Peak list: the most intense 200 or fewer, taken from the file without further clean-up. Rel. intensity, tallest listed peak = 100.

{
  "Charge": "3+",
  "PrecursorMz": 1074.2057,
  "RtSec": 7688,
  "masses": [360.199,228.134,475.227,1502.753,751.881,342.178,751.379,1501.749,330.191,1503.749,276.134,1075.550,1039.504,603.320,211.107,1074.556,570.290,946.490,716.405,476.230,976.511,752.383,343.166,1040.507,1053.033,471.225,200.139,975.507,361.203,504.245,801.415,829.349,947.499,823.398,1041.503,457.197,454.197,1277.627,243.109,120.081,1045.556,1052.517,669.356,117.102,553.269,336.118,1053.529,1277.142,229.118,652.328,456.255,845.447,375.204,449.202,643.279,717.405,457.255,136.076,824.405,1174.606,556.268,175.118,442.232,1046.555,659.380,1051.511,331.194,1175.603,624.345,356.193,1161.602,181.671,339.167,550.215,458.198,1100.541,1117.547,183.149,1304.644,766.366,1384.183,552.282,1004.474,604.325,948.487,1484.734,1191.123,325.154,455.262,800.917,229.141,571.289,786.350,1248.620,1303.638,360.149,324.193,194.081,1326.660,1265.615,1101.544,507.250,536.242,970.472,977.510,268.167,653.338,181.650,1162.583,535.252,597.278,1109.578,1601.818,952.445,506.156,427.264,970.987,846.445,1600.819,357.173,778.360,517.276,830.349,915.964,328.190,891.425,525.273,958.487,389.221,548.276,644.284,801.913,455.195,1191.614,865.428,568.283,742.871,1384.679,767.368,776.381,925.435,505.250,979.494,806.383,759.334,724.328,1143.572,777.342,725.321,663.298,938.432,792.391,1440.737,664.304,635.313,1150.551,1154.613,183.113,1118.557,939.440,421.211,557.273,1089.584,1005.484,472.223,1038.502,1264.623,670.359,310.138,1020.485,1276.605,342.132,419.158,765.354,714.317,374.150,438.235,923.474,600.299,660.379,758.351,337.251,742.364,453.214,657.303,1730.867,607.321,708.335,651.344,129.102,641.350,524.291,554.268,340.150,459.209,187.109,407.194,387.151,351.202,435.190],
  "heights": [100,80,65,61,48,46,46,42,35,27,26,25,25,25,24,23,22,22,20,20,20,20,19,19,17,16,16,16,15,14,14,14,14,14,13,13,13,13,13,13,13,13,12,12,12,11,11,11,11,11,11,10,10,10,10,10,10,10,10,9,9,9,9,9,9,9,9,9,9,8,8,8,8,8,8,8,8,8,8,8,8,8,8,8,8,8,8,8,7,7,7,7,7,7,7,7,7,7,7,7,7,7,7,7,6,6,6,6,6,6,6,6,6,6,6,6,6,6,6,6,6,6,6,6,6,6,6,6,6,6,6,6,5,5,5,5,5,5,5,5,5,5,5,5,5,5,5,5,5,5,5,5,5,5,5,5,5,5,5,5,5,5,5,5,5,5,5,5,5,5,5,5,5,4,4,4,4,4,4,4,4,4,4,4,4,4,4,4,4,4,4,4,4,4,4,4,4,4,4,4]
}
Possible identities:
1. VQNLDVGDYIFQVEVPTEEVTEIKN[Deamidated]GQR: very high, 98%
Modified residues: deamidation on N25
Molecular formula: C141H222N36O50
Backbone bonds with an ion: 21 of 27
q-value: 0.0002
From protein: Transcription termination/antitermination protein NusG (nusG, P9WIU9)
Position in protein: 70-97
Protein's organism: Mycobacterium tuberculosis
Order not shown by the fragments: V1-Q2, G7-Y9, Q12-V13, P16-T17, G26-Q27
Fragment ions: 120.081 imm. F, 136.076 imm. Y, 175.118 y1, 200.139 a2, 211.107 b2-NH3, 228.134 b2, 229.118 LD internal, 243.109 QN internal, 276.134 FQ internal, 325.154 b3-NH3, 336.118 GDY internal, 342.178 b3, 356.193 QNL internal, 360.199 y3, 361.203 y3 isotope, 375.204 FQV internal, 387.151 DVGD internal, 389.221 IFQ internal, 427.264 a4, 435.190 VGDY internal, 438.235 b4-NH3, 442.232 NLDV internal, 449.202 GDYI internal, 455.262 b4, 459.209 TEEV internal, 475.227 y4, 476.230 y4 isotope, 504.245 FQVE internal, 505.250 FQVE internal isotope, 552.282 b5-H2O, 570.290 b5, 571.289 b5 isotope, 603.320 y5, 604.325 y5 isotope, 651.344 b6-H2O, 652.328 y11++, 669.356 b6, 670.359 b6 isotope, 716.405 y6, 717.405 y6 isotope, 742.364 y13-H2O++, 742.871 y13-NH3++, 751.379 y13++, 751.881 y13++ isotope, 752.383 y13++ 2nd isotope, 792.391 y14-NH3++, 800.917 y14++, 801.415 y14++ isotope, 801.913 y14++ 2nd isotope, 823.398 b8-H2O, 824.405 b8-H2O isotope, 845.447 y7, 846.445 y7 isotope, 865.428 y15++, 946.490 y8, 947.499 y8 isotope, 1004.474 b9, 1005.484 b9 isotope, 1045.556 y9, 1046.555 y9 isotope, 1117.547 b10, 1118.557 b10 isotope, 1174.606 y10, 1175.603 y10 isotope, 1264.623 b11, 1303.638 y11, 1304.644 y11 isotope, 1484.734 y13-NH3, 1501.749 y13, 1502.753 y13 isotope, 1503.749 y13 2nd isotope, 1600.819 y14, 1601.818 y14 isotope

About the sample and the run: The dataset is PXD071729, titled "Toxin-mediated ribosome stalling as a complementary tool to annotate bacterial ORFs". The sample was obtained from Mycobacterium tuberculosis H37Rv. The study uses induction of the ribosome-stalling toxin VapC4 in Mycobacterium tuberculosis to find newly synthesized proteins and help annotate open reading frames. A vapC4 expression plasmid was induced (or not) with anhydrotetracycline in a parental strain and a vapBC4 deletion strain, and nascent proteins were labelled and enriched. The digest was prepared with trypsin. Instrument: Orbitrap Eclipse.